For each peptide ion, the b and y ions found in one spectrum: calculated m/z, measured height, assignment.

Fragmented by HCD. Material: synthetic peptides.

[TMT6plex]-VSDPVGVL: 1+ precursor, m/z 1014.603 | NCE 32
329.239   14% = b(1)
416.271   7% = b(2)
484.313   4% = y(5)
531.298   100% = b(3)
628.350   5% = b(4)
727.419   11% = b(5)
784.440   14% = b(6)
883.509   11% = b(7)

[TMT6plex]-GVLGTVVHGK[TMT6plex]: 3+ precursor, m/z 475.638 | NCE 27
285.682   100% = y(3)++
335.216   27% = y(4)++
376.276   9% = y(1)
384.750   4% = y(5)++
386.260   3% = b(2)
433.297   90% = y(2)
496.808   27% = b(8)++
499.344   3% = b(3)
520.327   2% = y(8)++
525.319   5% = b(9)++
556.366   5% = b(4)
570.356   65% = y(3)
657.413   30% = b(5)
669.424   10% = y(4)
756.482   49% = b(6)
855.550   46% = b(7)

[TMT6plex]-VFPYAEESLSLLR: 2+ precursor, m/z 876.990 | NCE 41
175.119   52% = y(1)
288.203   16% = y(2)
329.239   100% = b(1)
401.287   6% = y(3)
476.307   44% = b(2)
488.319   8% = y(4)
573.360   4% = b(3)
601.403   5% = y(5)
688.435   21% = y(6)
736.423   13% = b(4)
807.460   14% = b(5)
817.478   13% = y(7)
936.503   12% = b(6)
946.520   5% = y(8)
1017.557   11% = y(9)
1065.545   3% = b(7)
1152.578   5% = b(8)
1180.621   8% = y(10)
1277.674   27% = y(11)
1424.742   8% = y(12)

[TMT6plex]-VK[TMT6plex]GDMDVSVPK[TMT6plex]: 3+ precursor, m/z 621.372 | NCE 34
237.168   13% = y(2)++
329.239   4% = b(1)
343.752   3% = b(2)++
372.263   1% = b(3)++
376.276   10% = y(1)
429.776   58% = b(4)++
473.328   100% = y(2)
495.296   4% = b(5)++
552.810   77% = b(6)++
572.397   6% = y(3)
602.344   19% = b(7)++
645.860   31% = b(8)++
659.429   12% = y(4)
695.394   10% = b(9)++
758.497   8% = y(5)
767.439   2% = y(10)++
858.545   1% = b(4)
1004.565   3% = y(7)
1104.612   2% = b(6)
1290.713   2% = b(8)

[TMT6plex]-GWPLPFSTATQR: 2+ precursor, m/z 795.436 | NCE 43
175.119   28% = y(1)
287.192   100% = b(1)
303.178   6% = y(2)
404.225   5% = y(3)
454.235   1% = y(8)++
473.271   59% = b(2)
475.262   6% = y(4)
570.324   10% = b(3)
576.310   4% = y(5)
663.342   7% = y(6)
683.408   39% = b(4)
810.410   4% = y(7)
907.463   24% = y(8)
927.529   2% = b(6)
1014.561   2% = b(7)
1020.547   3% = y(9)
1115.609   1% = b(8)
1117.600   25% = y(10)
1303.679   2% = y(11)

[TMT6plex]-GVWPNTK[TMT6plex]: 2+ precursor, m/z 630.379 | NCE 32
287.192   19% = b(1)
344.713   5% = y(4)++
376.276   22% = y(1)
386.260   65% = b(2)
437.753   3% = y(5)++
477.323   10% = y(2)
572.339   65% = b(3)
591.366   9% = y(3)
688.419   100% = y(4)
783.435   5% = b(5)
874.498   30% = y(5)
884.483   3% = b(6)
973.567   4% = y(6)

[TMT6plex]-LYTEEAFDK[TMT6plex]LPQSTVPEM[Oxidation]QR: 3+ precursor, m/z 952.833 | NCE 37
175.119   36% = y(1)
303.178   9% = y(2)
343.254   59% = b(1)
450.213   5% = y(3)
506.318   30% = b(2)
607.365   14% = b(3)
676.308   18% = y(5)
736.408   21% = b(4)
775.377   2% = y(6)
778.424   100% = b(9)++
829.958   14% = y(12)++
834.966   82% = b(10)++
865.450   34% = b(5)
876.424   2% = y(7)
883.492   5% = b(11)++
887.472   2% = y(13)++
936.488   21% = b(6)
947.522   21% = b(12)++
963.456   5% = y(8)
991.038   9% = b(13)++
996.525   5% = y(15)++
1041.562   18% = b(14)++
1083.556   11% = b(7)
1091.096   16% = b(15)++
1125.567   43% = y(17)++
1176.091   2% = y(18)++
1188.568   21% = y(10)
1198.583   57% = b(8)
1204.144   7% = b(17)++
1257.623   4% = y(19)++
1301.652   4% = y(11)
1341.690   4% = b(19)++
1555.841   5% = b(9)
1668.925   4% = b(10)

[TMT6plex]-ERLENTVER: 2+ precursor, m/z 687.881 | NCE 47
175.119   100% = y(1)
304.162   9% = y(2)
359.213   24% = b(1)
379.224   10% = b(4)++
403.230   5% = y(3)
436.245   7% = b(5)++
486.769   3% = b(6)++
504.278   4% = y(4)
515.314   8% = b(2)
618.321   8% = y(5)
628.398   2% = b(3)
747.363   4% = y(6)
757.441   6% = b(4)
860.447   5% = y(7)
871.484   6% = b(5)
972.531   2% = b(6)
1200.642   2% = b(8)

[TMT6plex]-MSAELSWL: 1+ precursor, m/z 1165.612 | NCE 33
318.181   2% = y(2)
361.211   20% = b(1)
448.243   21% = b(2)
519.280   22% = b(3)
648.322   100% = b(4)
761.406   58% = b(5)
848.439   60% = b(6)
1034.518   10% = b(7)